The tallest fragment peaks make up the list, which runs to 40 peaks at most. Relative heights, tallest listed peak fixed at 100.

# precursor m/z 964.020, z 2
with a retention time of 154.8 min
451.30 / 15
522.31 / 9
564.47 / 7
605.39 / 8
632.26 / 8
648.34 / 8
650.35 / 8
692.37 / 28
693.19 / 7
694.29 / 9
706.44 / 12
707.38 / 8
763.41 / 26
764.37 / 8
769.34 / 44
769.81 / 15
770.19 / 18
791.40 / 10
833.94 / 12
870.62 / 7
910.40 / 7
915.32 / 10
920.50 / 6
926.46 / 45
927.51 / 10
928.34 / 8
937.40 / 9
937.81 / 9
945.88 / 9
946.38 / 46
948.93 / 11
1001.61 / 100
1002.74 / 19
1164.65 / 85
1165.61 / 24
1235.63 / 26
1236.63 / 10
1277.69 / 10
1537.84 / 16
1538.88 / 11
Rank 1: FLEPYIYPLVSPFVSR (confidence 99%)
Molecular formula: C96H139N19O23
Calculated monoisotopic mass: 1926.0291 Da
Share of listed intensity explained: 70%
Protein: UPF0729 protein C18orf32 (C18orf32, Q8TCD1)
Location: 19-34
Taxon: Homo sapiens
Measured neutral mass: 1926.025 Da
Residues the ladder does not order: F1-L2, P4-Y5, P8-L9, P12-R16
Annotation: 605.39 = y5, 632.26 = b5-H2O, 650.35 = b5, 692.37 = y6, 693.19 = y6 iso1, 763.41 = b6, 764.37 = b6 iso1, 769.34 = y13^2+, 791.40 = y7, 833.94 = y14^2+, 926.46 = b7, 927.51 = b7 iso1, 1001.61 = y9, 1002.74 = y9 iso1, 1164.65 = y10, 1165.61 = y10 iso1, 1235.63 = b10, 1236.63 = b10 iso1, 1277.69 = y11, 1537.84 = y13, 1538.88 = y13 iso1

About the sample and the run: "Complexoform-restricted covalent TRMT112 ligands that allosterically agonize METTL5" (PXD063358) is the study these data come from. The sample is from Homo sapiens. Experimental condition: strain: Ramos; material: cells; extract: streptavidin enrichment of probe-labelled proteins (protein-directed ABPP); method: TMT multiplex, MS3, Orbitrap; multiplexed conditions: DMSO or competitors FWG-1A, FWG-1B, FWG-2A, FWG-2B (50 µM, 3 h) followed by alkyne probes FWG-3A, FWG-3B, FWG-4A, FWG-4B (10 µM, 1 h); fraction: 05. Digestion enzyme: trypsin. The fragments were produced by CID. Low-resolution MS/MS; allow 0.5 m/z on fragment masses.